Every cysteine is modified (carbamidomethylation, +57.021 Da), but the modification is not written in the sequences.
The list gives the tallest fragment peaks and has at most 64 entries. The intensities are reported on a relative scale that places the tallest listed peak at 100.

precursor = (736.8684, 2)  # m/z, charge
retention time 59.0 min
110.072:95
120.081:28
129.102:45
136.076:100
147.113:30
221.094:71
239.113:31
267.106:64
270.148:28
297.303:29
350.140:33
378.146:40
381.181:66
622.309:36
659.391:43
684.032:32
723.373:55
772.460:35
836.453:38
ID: YGESTVLTAAVM(+15.99)SK (very likely)
PTMs: oxidation on M12 | Elemental formula: C63H105N15O23S | Monoisotopic mass: 1471.7228 Da | Cleavages seen: 6 of 13 | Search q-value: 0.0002 | Protein's organism: Streptococcus pneumoniae
Annotated peaks:
136.076  imm Y
221.094  b2
381.181  y3
723.373  y7
129.102  y1-H2O
836.453  y8
772.460  y8-CH4SO
350.140  b3
147.113  y1

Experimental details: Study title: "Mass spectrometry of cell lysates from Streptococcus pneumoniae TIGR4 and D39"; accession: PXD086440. The study's record names Streptococcus pneumoniae TIGR4 and Streptococcus pneumoniae D39. The sample: strain: TIGR4; genotype: wild type; material: cell lysate; extract: size-exclusion fractions 4-5, >10 kDa, SDS-PAGE band. The protease here was trypsin. MS/MS acquired on Q Exactive HF.